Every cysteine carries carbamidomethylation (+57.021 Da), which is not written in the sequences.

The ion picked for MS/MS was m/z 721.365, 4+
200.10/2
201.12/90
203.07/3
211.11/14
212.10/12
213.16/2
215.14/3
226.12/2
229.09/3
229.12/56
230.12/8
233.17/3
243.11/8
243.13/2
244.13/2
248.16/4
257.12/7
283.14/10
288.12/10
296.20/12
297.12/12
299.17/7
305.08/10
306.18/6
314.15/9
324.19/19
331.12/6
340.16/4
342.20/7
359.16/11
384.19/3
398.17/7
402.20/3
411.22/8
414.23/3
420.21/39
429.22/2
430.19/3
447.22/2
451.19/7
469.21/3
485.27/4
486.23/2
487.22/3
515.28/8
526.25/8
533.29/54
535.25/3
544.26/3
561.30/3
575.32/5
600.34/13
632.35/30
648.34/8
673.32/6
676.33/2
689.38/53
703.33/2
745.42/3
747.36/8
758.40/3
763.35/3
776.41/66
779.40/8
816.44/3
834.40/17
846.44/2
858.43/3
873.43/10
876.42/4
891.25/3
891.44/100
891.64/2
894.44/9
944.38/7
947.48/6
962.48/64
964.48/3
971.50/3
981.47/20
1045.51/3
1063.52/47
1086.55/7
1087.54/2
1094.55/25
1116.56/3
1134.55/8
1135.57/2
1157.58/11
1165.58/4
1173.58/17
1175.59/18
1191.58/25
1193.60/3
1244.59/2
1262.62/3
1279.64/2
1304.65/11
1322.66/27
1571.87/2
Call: EVISDFGKIDAFIANAGATADSGVIDGTK
Estimated confidence: 99%
Calculated monoisotopic mass: 2881.4345 Da
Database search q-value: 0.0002
Protein match: L-xylulose reductase (BJF96_g3324, A0A2J8C9H0)
Location: 92-120
Taxon: Verticillium dahliae
Neutral mass: 2881.431 Da
Order not fixed by the main ion series: E1-V2, S4-D5, F6-A11, I13-N15, G23-V24, D26-G27, T28-K29
Assigned peaks: 200.10 int. AGA | 201.12 a2 | 203.07 int. SD | 211.11 b2-H2O | 213.16 int. VI | 226.12 int. ATA-H2O | 229.12 b2 | 243.11 int. NAG | 244.13 int. ATA | 248.16 y2 | 257.12 int. ANA | 288.12 int. TAD | 299.17 int. IAN | 314.15 int. ANAG | 324.19 b3-H2O | 331.12 int. ADSG | 342.20 b3 | 359.16 int. ATAD | 402.20 y4-H2O | 411.22 b4-H2O | 414.23 int. GKID | 420.21 y4 | 447.22 int. IDAF | 515.28 y5-H2O | 526.25 b5-H2O | 533.29 y5 | 544.26 b5 | 673.32 b6-H2O | 689.38 y7 | 758.40 y8-H2O | 776.41 y8 | 846.44 b16++ | 858.43 b8-H2O | 873.43 y9-H2O | 891.44 y9 | 962.48 y10 | 1045.51 y11-H2O | 1063.52 y11 | 1086.55 b10-H2O | 1087.54 b10-NH3 | 1116.56 y12-H2O | 1134.55 y12 | 1157.58 b11-H2O | 1173.58 y13-H2O | 1175.59 b11 | 1191.58 y13 | 1262.62 y14 | 1304.65 b12-H2O | 1322.66 b12

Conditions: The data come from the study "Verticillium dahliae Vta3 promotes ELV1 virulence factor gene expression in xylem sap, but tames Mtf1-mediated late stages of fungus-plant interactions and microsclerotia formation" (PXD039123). The analysed material came from Verticillium dahliae JR2. Conditions of this sample: strain: JR2; material: mycelium; medium: potato dextrose medium; time: 5 days growth; extract: GFP-Trap pull-down eluate. Digest: trypsin. Analysis was carried out on Q Exactive HF. Note that fragments of known charge are reported as if singly charged.